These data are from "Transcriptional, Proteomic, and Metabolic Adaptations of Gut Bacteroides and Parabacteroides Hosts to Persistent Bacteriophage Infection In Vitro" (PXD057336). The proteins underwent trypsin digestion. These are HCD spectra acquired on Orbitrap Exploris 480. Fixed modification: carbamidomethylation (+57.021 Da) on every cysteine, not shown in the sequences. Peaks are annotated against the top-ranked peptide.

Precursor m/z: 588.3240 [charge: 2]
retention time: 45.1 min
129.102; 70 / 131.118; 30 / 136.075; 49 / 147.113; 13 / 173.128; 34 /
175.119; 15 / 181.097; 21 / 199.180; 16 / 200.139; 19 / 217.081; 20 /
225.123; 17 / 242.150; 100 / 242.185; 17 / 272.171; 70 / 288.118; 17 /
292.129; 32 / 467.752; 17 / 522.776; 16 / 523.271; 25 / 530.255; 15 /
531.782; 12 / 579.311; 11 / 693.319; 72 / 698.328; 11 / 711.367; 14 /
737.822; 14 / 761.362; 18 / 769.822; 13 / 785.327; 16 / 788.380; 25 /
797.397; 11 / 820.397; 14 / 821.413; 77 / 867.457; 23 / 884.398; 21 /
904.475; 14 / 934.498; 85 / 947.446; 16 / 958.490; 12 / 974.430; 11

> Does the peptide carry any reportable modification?
No modification to report.

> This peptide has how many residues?
9 residues long.

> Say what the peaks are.
175.119: y1 +R | 272.171: y2 +P | 530.255: y4 +EE | 693.319: y5 +Y | 821.413: y6 +K | 934.498: y7 +I | 467.752: y7²⁺ | 531.782: y8²⁺ +Q | 242.150: b2 +LQ | 904.475: b7 | 522.776: y8-H2O²⁺ | 523.271: y8-NH3²⁺ | 225.123: b2-NH3 | 242.185: internal IK | 136.075: imm. Y

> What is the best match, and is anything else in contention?
LQIKYEEPR
P(correct): 0.99
Alternatives: none
Probably co-isolated: SLVHNM[Oxidation]VVGVSEGYKK [z=3] - 147.113: y1 | 698.328: b6 | 711.367: y6 | 797.397: b7 | 867.457: y8